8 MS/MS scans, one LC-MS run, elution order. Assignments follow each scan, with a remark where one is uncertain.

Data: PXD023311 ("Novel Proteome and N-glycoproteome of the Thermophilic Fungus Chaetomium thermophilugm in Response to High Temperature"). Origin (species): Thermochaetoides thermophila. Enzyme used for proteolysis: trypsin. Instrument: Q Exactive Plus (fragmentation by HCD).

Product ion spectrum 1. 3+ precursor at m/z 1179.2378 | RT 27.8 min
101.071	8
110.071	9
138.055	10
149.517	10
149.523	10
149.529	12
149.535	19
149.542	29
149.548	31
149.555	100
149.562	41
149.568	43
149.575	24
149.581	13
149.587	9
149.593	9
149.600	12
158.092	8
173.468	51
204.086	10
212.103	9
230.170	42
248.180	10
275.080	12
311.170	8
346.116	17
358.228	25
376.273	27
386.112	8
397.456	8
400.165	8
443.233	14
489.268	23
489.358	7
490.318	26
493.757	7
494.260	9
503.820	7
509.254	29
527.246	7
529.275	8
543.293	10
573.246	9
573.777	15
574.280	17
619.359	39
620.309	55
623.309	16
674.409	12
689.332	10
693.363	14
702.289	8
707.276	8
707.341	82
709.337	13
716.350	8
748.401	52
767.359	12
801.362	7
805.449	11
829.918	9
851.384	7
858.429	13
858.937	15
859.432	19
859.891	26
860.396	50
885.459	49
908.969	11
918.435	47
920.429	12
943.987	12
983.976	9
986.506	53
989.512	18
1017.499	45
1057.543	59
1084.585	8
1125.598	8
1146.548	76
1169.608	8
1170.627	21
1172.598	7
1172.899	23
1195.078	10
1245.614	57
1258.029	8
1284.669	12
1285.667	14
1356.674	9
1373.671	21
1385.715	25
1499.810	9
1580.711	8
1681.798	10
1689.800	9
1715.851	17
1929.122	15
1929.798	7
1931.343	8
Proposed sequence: [+229.1629]-QMMSPNVEVQC[+57.0215]NAVGC[+57.0215]ITNLATHEENK[+229.1629] at M+3 [0.95] / [+229.1629]-QMMSPNVEVQC[+57.0215]N[+0.9840]AVGC[+57.0215]ITNLATHEENK[+229.1629] at M+2 [0.05]
Bond coverage: 21 of 26
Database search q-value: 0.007
Protein match: Vacuolar protein 8 (CTHT_0028960, G0S7V6)
Precursor neutral mass: 3534.692 Da (M+3 peak)
Order not fixed by the main ion series: P5-N6, C11-V14, C16-I17
Fragment matches (first sequence): imm(Q) (101.071), imm(H) (110.071), int PN (212.103), cleaved tag (230.170), int C[+57.0215]N (275.080), int PNV (311.170), int C[+57.0215]NA (346.116), b1 (358.228), y1 (376.273), y5++ (443.233), b2 (489.268), y2 (490.318), y6++ (493.757), y6++ isotope (494.260), y7++ (529.275), y3 (619.359), b3 (620.309), b4-H2O (689.332), y10++ (693.363), b4 (707.341), y4 (748.401), y12++ (829.918), y13++ (858.429), y13++ isotope (858.937), y13++ 2nd isotope (859.432), y5 (885.459), b6 (918.435), y6 (986.506), a7 (989.512), b7 (1017.499), y7 (1057.543), b8 (1146.548), y8 (1170.627), b9 (1245.614), y9 (1284.669), y9 isotope (1285.667), b10 (1373.671), y10 (1385.715), y13 (1715.851)

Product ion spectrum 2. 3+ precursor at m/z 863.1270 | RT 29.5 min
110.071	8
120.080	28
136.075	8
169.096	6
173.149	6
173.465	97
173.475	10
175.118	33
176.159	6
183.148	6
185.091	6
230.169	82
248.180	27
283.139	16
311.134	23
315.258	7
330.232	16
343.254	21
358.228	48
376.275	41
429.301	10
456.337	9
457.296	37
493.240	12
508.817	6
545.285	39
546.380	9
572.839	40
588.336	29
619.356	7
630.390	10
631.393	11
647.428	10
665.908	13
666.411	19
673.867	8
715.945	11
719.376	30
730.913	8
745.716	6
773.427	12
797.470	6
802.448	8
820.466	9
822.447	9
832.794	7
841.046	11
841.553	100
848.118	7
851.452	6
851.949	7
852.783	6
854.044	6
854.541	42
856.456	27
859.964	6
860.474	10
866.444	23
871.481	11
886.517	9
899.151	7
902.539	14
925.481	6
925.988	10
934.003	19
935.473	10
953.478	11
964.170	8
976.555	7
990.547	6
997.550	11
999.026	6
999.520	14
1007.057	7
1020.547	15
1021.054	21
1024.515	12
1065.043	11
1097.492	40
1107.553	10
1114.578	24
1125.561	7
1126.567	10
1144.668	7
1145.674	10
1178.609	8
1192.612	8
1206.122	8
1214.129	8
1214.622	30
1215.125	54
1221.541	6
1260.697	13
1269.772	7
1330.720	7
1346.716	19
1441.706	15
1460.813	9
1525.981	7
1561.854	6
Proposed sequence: [+229.1629]-QVMMFSATLSDEIK[+229.1629]PIC[+57.0215]R at M+3 [0.99]
Bond coverage: 13 of 17
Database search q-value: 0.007
Protein match: ATP-dependent RNA helicase SUB2 (CTHT_0012740, G0S189)
Precursor neutral mass: 2586.359 Da (M+3 peak)
Order not fixed by the main ion series: S10-D11, E12-I13, P15-C17
Fragment matches: imm(F) (120.080), y1 (175.118), cleaved tag (230.169), a1 (330.232), b1 (358.228), a2 (429.301), b2 (457.296), y4 (545.285), y7++ (572.839), b3 (588.336), y9++ (673.867), b4 (719.376), y13-NH3++ (851.452), y13-NH3++ isotope (851.949), prec-NH3+++ (856.456), y13++ (859.964), b5 (866.444), y5 (902.539), a6 (925.481), b6-H2O (935.473), b6 (953.478), y15++ (999.026), y15++ isotope (999.520), b14++ (1020.547), b14++ isotope (1021.054), b7 (1024.515), b8-H2O (1107.553), b8 (1125.561), b8 isotope (1126.567), y7 (1144.668), y7 isotope (1145.674), y9 (1346.716)

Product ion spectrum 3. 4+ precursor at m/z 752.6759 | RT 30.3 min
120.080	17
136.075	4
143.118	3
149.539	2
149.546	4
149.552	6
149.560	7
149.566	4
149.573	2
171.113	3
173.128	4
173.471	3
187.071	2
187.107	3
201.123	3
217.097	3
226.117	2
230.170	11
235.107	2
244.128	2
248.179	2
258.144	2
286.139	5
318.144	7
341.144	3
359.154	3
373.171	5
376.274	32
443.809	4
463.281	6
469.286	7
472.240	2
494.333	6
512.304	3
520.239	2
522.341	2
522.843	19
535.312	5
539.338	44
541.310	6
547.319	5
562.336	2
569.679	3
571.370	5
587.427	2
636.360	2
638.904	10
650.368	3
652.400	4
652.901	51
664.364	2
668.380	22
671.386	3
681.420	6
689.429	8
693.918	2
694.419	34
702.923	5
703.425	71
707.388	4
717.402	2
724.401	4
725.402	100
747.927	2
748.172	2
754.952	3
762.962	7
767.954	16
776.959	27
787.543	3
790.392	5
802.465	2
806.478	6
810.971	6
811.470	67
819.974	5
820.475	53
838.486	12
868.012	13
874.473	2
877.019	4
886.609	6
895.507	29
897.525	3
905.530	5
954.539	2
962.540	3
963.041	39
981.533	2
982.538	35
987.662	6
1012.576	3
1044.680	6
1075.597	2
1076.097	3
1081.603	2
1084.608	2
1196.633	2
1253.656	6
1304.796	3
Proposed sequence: [+229.1629]-K[+229.1629]VTVTGPYTFSIGDVSGLGEYK[+229.1629] at M+2 [0.99]
Bond coverage: 20 of 21
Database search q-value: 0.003
Protein match: peptidylprolyl isomerase (CTHT_0030680, G0S447)
Precursor neutral mass: 3006.674 Da (M+2 peak)
Order not fixed by the main ion series: V2-T3
Fragment matches: imm(F) (120.080), imm(Y) (136.075), int IG-CO (143.118), int IG (171.113), int VT-CO (173.128), int GE (187.071), int VS (187.107), int VT (201.123), int FS-H2O (217.097), int VSG-H2O (226.117), cleaved tag (230.170), int FS (235.107), int VSG (244.128), int VTG (258.144), int IGD (286.139), int GPY (318.144), int GDVS (359.154), int SIGD (373.171), y1 (376.274), b4++ (443.809), b5++ (494.333), b6++ (522.843), y2 (539.338), y8++ (541.310), b7++ (571.370), b1 (587.427), y3-H2O (650.368), b8++ (652.901), y3 (668.380), b9-H2O++ (694.419), b9++ (703.425), y4-H2O (707.388), y4 (725.402), b10-H2O++ (767.954), b10++ (776.959), b3 (787.543), b11-H2O++ (811.470), b11++ (820.475), y5 (838.486), b12-H2O++ (868.012), b12++ (877.019), b4 (886.609), y6 (895.507), b13++ (905.530), b14++ (963.041), y7 (982.538), b5 (987.662), b15++ (1012.576), b6 (1044.680), b17-H2O++ (1075.597), b17-NH3++ (1076.097), y8 (1081.603), b17++ (1084.608), y9 (1196.633), y10 (1253.656), b8 (1304.796)

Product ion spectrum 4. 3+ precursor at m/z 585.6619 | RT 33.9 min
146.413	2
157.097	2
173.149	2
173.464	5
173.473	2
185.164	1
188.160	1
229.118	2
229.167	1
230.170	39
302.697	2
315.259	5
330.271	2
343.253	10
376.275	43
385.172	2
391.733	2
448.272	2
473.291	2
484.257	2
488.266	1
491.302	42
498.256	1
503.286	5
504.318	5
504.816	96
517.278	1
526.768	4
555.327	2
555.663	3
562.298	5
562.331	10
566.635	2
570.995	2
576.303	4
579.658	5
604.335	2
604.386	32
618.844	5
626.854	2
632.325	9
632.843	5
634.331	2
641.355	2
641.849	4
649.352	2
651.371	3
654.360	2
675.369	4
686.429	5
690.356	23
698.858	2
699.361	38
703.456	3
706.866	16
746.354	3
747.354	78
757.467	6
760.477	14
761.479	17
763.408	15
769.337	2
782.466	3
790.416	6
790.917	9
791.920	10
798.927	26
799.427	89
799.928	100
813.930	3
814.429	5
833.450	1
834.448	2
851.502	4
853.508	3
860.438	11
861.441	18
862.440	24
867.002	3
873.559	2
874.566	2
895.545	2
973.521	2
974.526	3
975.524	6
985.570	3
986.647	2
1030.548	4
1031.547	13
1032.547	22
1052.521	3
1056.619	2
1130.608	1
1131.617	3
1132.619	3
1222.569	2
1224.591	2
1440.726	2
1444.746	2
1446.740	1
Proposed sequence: unassigned
Precursor neutral mass: 1753.964 Da

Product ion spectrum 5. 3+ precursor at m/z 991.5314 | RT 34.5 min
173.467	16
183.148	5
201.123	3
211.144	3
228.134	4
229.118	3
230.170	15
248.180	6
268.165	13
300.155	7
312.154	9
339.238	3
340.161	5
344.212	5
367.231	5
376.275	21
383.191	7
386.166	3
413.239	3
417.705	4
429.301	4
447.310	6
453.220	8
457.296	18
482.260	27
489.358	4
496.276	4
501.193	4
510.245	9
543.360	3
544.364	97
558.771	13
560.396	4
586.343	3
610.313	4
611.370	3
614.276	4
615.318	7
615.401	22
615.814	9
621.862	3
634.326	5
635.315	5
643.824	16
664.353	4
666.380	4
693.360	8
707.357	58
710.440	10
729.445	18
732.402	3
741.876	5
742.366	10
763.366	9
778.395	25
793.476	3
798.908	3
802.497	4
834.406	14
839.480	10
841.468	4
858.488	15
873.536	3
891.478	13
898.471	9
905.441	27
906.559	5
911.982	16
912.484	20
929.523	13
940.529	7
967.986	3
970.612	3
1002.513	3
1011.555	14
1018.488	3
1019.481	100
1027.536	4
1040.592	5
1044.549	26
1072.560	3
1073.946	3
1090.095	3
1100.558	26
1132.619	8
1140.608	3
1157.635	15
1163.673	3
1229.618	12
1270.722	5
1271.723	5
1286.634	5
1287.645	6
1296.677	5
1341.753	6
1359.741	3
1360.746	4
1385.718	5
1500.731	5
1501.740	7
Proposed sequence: [+229.1629]-MLC[+57.0215]EAANP[+15.9949]LGVDIAILDAENAPAK[+229.1629] at M+2 [0.99]
Bond coverage: 16 of 23
Protein match: Phosphoribosylaminoimidazole carboxylase (CTHT_0054820, G0SBU5)
Precursor neutral mass: 2971.572 Da (M+2 peak)
Order not fixed by the main ion series: M1-C3, P8-I13
Fragment matches: int DI-CO (201.123), int DI (229.118), cleaved tag (230.170), int DIA (300.155), y1 (376.275), int EAAN (386.166), int DIAI (413.239), y2-H2O (429.301), y2 (447.310), y3 (544.364), y4 (615.401), b3 (634.326), y5 (729.445), b4 (763.366), b5 (834.406), y6-NH3 (841.468), y6 (858.488), b6 (905.441), y7 (929.523), b7 (1019.481), y8 (1044.549), y9-NH3 (1140.608), y9 (1157.635), y10 (1270.722), y10 isotope (1271.723), y23-H2O++ (1296.677), y11 (1341.753)

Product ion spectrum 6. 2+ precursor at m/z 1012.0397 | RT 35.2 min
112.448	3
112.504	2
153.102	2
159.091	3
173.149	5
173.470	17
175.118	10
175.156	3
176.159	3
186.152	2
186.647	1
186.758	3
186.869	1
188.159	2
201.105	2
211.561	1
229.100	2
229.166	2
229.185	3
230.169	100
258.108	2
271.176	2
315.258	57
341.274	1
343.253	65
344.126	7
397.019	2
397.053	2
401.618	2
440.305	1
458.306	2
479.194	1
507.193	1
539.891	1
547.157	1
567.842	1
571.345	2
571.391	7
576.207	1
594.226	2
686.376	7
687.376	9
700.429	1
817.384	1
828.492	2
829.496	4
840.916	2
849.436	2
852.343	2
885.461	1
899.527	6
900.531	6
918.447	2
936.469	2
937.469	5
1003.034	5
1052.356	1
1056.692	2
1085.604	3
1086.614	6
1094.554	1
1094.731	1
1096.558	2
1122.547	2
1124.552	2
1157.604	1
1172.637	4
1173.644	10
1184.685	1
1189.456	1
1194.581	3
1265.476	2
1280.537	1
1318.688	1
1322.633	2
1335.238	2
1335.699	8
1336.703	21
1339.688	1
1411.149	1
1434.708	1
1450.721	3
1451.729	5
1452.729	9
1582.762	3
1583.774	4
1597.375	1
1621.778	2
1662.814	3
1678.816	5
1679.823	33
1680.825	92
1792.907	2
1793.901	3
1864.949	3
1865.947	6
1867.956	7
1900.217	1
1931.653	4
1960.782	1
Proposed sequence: [+229.1629]-IPMDYSWAQELGLIR at M+2 [0.99]
Bond coverage: 12 of 14
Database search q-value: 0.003
Protein match: ATP citrate synthase (CTHT_0015950, G0S246)
Precursor neutral mass: 2022.065 Da (M+2 peak)
Order not fixed by the main ion series: G12-I14
Fragment matches: imm(W) (159.091), y1 (175.118), cleaved tag (230.169), y2-NH3 (271.176), a1 (315.258), b1 (343.253), int PMD (344.126), b2 (440.305), y4 (458.306), b3 (571.345), y5 (571.391), b4 (686.376), b4 isotope (687.376), y6 (700.429), y7 (828.492), y7 isotope (829.496), b5 (849.436), y8 (899.527), y8 isotope (900.531), b6-H2O (918.447), b6 (936.469), b6 isotope (937.469), y9 (1085.604), y9 isotope (1086.614), a7 (1094.554), b7 (1122.547), y10 (1172.637), y10 isotope (1173.644), y11 (1335.699), y11 isotope (1336.703), y12 (1450.721), y12 isotope (1451.729), y12 2nd isotope (1452.729), y14 (1678.816), y14 isotope (1679.823), y14 2nd isotope (1680.825)

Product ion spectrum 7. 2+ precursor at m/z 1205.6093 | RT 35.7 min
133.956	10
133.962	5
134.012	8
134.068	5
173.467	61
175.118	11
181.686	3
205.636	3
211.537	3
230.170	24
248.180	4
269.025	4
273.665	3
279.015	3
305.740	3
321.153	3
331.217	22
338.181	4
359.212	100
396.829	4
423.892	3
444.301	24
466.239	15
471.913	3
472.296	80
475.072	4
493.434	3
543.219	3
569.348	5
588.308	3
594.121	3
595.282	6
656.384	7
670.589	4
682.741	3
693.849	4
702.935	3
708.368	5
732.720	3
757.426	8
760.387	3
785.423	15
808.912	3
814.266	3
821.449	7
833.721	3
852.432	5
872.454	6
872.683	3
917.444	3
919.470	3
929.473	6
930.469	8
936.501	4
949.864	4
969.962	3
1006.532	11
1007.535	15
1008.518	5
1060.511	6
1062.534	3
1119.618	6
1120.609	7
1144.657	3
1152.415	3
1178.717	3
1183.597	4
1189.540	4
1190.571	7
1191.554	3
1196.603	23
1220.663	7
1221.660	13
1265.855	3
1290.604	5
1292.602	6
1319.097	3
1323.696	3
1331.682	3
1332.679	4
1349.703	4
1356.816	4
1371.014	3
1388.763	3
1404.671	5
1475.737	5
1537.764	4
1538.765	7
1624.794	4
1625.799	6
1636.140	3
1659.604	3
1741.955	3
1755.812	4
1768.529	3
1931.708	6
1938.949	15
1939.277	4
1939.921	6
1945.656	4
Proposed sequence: [+229.1629]-ELPSESGMETIANLIEQYR at M+1 [0.99]
Bond coverage: 17 of 18
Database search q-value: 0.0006
Protein match: ATP-dependent 6-phosphofructokinase (CTHT_0014530, G0S1R4)
Precursor neutral mass: 2409.204 Da (M+1 peak)
Order not fixed by the main ion series: A12-N13
Fragment matches: y1 (175.118), cleaved tag (230.170), y2-NH3 (321.153), a1 (331.217), y2 (338.181), b1 (359.212), a2 (444.301), y3 (466.239), b2 (472.296), b3 (569.348), y4 (595.282), b4 (656.384), y5 (708.368), a5 (757.426), y13-H2O++ (760.387), b5 (785.423), y6 (821.449), b6 (872.454), b7 (929.473), b7 isotope (930.469), y8 (1006.532), y8 isotope (1007.535), b8 (1060.511), y9 (1119.618), prec-NH3++ (1196.603), y10 (1220.663), y10 isotope (1221.660), b10 (1290.604), y11-H2O (1331.682), y11-NH3 (1332.679), y11 (1349.703), y13 (1537.764), y13 isotope (1538.765), y14 (1624.794), y14 isotope (1625.799)

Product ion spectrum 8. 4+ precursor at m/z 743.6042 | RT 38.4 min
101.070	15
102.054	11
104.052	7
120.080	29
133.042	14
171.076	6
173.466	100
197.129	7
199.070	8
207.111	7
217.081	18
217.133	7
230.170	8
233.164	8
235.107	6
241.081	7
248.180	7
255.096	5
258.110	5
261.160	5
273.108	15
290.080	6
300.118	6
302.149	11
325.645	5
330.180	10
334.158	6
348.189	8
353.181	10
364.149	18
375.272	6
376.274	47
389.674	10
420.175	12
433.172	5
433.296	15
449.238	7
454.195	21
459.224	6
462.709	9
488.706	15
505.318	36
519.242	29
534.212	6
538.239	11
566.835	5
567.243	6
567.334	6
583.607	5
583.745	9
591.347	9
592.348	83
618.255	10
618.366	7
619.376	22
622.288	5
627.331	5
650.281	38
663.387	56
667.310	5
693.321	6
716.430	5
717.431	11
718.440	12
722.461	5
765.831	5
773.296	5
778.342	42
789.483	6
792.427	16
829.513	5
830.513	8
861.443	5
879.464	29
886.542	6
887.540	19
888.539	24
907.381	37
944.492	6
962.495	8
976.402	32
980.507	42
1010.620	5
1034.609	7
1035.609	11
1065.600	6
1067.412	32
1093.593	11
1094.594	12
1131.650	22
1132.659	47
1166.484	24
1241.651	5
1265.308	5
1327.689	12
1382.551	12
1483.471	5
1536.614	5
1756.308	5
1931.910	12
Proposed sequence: [+229.1629]-EC[+57.0215]MQEC[+57.0215]VSEFISFITSEASEK[+229.1629] at M+2 [0.99]
Bond coverage: 16 of 20
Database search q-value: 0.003
Protein match: Putative transcriptional activator hap3 protein (CTHT_0053940, G0SBK8)
Precursor neutral mass: 2970.388 Da (M+2 peak)
Order not fixed by the main ion series: E1-C2, S8-E9, F10-I11, S12-F13
Fragment matches: imm(Q) (101.070), imm(E) (102.054), imm(M) (104.052), imm(F) (120.080), imm(C(cam)) (133.042), int SE-H2O (199.070), int SF-CO (207.111), int SE (217.081), cleaved tag (230.170), int FI-CO (233.164), int SF (235.107), int QE (258.110), int FI (261.160), int EC[+57.0215] (290.080), int FIS-H2O (330.180), int FIS (348.189), int SEF (364.149), y1 (376.274), int SFIT (449.238), y2 (505.318), b2 (519.242), y3 (592.348), a3 (622.288), b3 (650.281), y4 (663.387), b4 (778.342), y5 (792.427), y6-H2O (861.443), y6 (879.464), b5 (907.381), y7-H2O (962.495), y7 (980.507), b6 (1067.412), y8 (1093.593), y8 isotope (1094.594), b7 (1166.484), y10 (1327.689), b9 (1382.551)